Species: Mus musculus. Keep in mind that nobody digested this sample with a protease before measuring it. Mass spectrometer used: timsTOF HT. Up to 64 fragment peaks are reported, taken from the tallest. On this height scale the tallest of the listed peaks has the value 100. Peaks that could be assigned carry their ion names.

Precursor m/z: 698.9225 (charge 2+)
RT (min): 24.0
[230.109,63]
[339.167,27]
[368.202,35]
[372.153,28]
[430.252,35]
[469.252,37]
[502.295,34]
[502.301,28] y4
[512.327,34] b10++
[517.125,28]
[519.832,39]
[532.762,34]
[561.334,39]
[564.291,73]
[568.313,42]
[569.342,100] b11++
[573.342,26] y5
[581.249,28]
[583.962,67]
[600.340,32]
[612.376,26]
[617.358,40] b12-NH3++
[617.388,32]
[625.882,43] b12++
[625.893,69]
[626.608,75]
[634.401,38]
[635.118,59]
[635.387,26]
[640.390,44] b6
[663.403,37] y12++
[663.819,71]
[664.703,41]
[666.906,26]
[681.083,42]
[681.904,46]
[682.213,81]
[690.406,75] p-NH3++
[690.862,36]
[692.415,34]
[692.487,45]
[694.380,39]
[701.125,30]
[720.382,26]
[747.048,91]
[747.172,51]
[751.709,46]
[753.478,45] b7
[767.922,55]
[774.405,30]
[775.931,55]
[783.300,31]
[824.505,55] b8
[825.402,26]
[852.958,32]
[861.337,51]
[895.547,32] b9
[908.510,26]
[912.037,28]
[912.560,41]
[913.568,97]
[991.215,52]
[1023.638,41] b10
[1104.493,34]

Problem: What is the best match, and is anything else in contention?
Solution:
#1 AARLVEIAAKNLQ [0.98]

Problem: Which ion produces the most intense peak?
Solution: m/z 569.342 is labelled b11++, which refers to the first 11 residues (AARLVEIAAKN), charge 2+.

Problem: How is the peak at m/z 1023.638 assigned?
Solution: Ion b10 is the peak at m/z 1023.638: the first 10 residues (AARLVEIAAK), charge 1+.

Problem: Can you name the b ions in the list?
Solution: b6, b7, b8, b9, b10, b11 and b12.